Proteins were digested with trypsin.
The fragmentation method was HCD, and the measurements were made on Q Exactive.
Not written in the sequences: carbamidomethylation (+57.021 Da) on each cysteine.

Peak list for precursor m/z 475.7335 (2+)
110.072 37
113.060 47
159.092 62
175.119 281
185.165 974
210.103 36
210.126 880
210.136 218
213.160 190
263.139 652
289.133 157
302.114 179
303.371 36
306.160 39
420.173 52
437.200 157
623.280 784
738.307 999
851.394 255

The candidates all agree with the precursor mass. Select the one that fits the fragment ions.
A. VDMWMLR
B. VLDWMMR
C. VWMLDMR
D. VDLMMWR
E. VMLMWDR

Choice B, VLDWMMR. Matched b and y ions per candidate: 2 for A, 7 for B, 3 for C, 3 for D and 2 for E.

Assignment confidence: secure, 99%
Matched peaks:
| m/z | ion |
|---|---|
| 159.092 | W immonium |
| 175.119 | y1 |
| 185.165 | a2 |
| 213.160 | b2 |
| 289.133 | y2-17 |
| 302.114 | int. DW |
| 306.160 | y2 |
| 420.173 | y3-17 |
| 437.200 | y3 |
| 623.280 | y4 |
| 738.307 | y5 |
| 851.394 | y6 |